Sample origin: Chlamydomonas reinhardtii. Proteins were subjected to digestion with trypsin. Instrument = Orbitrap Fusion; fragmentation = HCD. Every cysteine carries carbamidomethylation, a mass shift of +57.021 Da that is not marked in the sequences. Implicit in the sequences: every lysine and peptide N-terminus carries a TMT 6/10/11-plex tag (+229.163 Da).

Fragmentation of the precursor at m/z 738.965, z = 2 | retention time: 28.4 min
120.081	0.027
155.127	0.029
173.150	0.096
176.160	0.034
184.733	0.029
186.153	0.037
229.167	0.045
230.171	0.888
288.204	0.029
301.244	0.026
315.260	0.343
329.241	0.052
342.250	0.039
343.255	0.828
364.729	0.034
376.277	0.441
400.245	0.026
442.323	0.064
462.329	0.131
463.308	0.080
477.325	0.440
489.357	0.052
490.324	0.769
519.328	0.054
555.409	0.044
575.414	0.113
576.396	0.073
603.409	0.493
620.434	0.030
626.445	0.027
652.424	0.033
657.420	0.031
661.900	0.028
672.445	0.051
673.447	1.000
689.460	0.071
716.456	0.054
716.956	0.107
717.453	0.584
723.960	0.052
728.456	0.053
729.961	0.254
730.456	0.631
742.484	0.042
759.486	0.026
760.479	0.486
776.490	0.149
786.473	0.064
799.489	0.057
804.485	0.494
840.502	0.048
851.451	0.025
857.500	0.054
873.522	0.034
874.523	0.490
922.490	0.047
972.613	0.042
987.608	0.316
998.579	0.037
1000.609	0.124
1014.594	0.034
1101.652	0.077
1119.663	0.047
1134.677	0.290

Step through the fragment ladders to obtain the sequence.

Precursor neutral mass is 1475.915 Da (m/z 738.965, charge state 2+).

y ladder, starting at 19.018 for water plus a proton, read from the C-terminus:
y1 376.277: +357.259 = K(+229.16)
y2 477.325: +101.048 = T
y3 576.396: +99.071 = V
y4 673.447: +97.051 = P
y5 760.479: +87.032 = S
y6 874.523: +114.044 = N
y7 987.608: +113.085 = L/I
y8 1134.677: +147.069 = F
Gap from the last y ion to MH+: 342.25 = L/I with the terminal +229.16

With a proton (1.007) as the starting point, the b ladder from the N-terminus reads:
b1 343.255: +342.248 = L/I with the terminal +229.16
b2 490.324: +147.069 = F
b3 603.409: +113.085 = L/I
b4 717.453: +114.044 = N
b5 804.485: +87.032 = S
b7 1000.609: +196.124 = a gap (could be P + V, in either order)
b8 1101.652: +101.043 = T
Last b ion to MH+ minus water: 357.26 = K(+229.16)

Matched to LFLNSPVTK, 1475.912 Da calc. These steps cannot tell L from I.

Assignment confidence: almost certain
Peak annotations:
m/z 376.277: y1
m/z 477.325: y2
m/z 576.396: y3
m/z 673.447: y4
m/z 760.479: y5
m/z 874.523: y6
m/z 987.608: y7
m/z 1134.677: y8
m/z 343.255: b1
m/z 490.324: b2
m/z 603.409: b3
m/z 717.453: b4
m/z 804.485: b5
m/z 1000.609: b7
m/z 1101.652: b8
m/z 857.500: y6-17
m/z 786.473: b5-18
m/z 315.260: a1
m/z 462.329: a2
m/z 575.414: a3
m/z 689.460: a4
m/z 776.490: a5
m/z 972.613: a7
m/z 729.961: precursor-18^2+
m/z 730.456: precursor-17^2+
m/z 120.081: F immonium
m/z 230.171: tag ion